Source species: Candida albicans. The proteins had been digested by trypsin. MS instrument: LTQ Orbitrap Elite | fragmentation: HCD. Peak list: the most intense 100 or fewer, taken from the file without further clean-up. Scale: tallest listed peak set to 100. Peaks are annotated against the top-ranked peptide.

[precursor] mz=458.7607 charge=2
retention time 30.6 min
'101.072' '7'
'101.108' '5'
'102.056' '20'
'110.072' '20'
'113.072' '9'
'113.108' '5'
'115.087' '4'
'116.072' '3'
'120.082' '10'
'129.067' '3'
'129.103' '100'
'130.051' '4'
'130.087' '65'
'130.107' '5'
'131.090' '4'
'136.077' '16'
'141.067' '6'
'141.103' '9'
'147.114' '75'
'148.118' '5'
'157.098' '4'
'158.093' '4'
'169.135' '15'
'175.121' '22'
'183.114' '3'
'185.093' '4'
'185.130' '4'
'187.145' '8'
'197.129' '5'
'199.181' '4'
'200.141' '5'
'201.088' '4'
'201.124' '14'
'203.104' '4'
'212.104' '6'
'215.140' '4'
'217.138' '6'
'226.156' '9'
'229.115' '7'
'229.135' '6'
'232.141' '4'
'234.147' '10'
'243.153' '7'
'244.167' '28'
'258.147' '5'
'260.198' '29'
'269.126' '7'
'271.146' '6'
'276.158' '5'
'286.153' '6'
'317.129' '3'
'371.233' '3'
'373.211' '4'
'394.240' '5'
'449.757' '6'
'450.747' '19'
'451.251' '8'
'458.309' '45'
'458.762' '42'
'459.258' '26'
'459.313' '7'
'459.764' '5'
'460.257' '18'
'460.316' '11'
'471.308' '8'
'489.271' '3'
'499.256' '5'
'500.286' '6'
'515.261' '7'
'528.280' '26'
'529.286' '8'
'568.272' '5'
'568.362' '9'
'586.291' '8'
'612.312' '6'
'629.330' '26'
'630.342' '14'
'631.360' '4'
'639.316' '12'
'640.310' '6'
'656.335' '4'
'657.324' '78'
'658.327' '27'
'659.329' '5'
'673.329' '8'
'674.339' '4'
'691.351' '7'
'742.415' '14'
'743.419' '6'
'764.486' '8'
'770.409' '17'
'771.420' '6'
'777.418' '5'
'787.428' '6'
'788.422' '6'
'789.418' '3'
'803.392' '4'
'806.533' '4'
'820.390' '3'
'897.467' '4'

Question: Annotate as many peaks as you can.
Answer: 101.108 is immonium K | 102.056 is a1+ | 129.103 is y1-H2O+ | 130.087 is y1-NH3+ | 130.107 is y1-H2O+ isotope | 131.090 is y1-NH3+ isotope | 147.114 is y1+ | 148.118 is y1+ isotope | 260.198 is y2+ | 269.126 is b2-NH3+ | 286.153 is b2+ | 371.233 is y3-H2O+ | 394.240 is y6++ | 449.757 is parent-H2O++ | 458.762 is parent++ | 500.286 is a4+ | 528.280 is b4+ | 529.286 is b4+ isotope | 629.330 is a5+ | 639.316 is b5-H2O+ | 657.324 is b5+ | 658.327 is b5+ isotope | 659.329 is b5+ 2nd isotope | 742.415 is a6+ | 743.419 is a6+ isotope | 770.409 is b6+

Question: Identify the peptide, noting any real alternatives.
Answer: ERLEELK - near certain

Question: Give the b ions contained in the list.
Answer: b2, b4, b5 and b6.

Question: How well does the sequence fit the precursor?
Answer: The theoretical value, m/z 458.7585, yields a relative error of +4.7 ppm.

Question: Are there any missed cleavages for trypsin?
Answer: Missed cleavage count: 1; located after R2.

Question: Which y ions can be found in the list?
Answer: y1, y2 and y6.